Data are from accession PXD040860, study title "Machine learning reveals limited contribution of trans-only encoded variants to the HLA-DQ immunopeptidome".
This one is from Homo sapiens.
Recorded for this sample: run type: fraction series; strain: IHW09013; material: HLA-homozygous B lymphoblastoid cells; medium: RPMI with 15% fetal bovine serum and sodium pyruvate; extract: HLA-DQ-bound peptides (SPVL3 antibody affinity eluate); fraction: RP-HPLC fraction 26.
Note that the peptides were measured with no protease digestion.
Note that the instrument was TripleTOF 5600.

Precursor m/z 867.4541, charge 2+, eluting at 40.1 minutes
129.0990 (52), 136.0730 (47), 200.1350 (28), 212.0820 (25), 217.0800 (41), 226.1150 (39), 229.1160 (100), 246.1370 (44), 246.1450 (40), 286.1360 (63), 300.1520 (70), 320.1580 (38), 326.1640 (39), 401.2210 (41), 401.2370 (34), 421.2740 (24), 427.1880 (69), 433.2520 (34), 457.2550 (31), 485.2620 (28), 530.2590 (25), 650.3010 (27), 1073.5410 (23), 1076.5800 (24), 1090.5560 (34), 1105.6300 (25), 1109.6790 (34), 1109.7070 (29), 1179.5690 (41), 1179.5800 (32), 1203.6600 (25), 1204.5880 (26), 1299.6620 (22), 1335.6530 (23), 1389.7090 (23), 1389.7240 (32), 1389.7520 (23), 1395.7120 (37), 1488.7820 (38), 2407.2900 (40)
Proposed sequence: VGEIMWGYKDPLVNL
Chance of being right: 0.90
Mods: none
Chemical formula: C81H124N18O22S
Calculated mass: 1732.8858 Da
Error: +4.5 ppm
Share of listed intensity explained: 40%
Bonds covered: 6 of 14
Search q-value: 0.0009
Protein match: Scavenger receptor class B member 1 (SCARB1, Q8WTV0)
Protein positions: 176-190
Taxon: Homo sapiens
Measured neutral mass: 1732.894 Da
Order taken from the database: V1-E3, W6-D10, P11-L12, N14-L15
Annotated peaks:
129.0990 52 a2
136.0730 47 Imm-Y
200.1350 28 n/a
212.0820 25 n/a
217.0800 41 n/a
226.1150 39 n/a
229.1160 100 y2-17
246.1370 44 n/a
246.1450 40 y2
286.1360 63 b3
300.1520 70 internal GEI
320.1580 38 n/a
326.1640 39 internal DPL
401.2210 41 n/a
401.2370 34 n/a
421.2740 24 n/a
427.1880 69 n/a
433.2520 34 n/a
457.2550 31 n/a
485.2620 28 n/a
530.2590 25 b5
650.3010 27 n/a
1073.5410 23 n/a
1076.5800 24 n/a
1090.5560 34 n/a
1105.6300 25 n/a
1109.6790 34 n/a
1109.7070 29 n/a
1179.5690 41 b10
1179.5800 32 n/a
1203.6600 25 n/a
1204.5880 26 y10
1299.6620 22 n/a
1335.6530 23 y11
1389.7090 23 b12
1389.7240 32 n/a
1389.7520 23 n/a
1395.7120 37 n/a
1488.7820 38 b13
2407.2900 40 n/a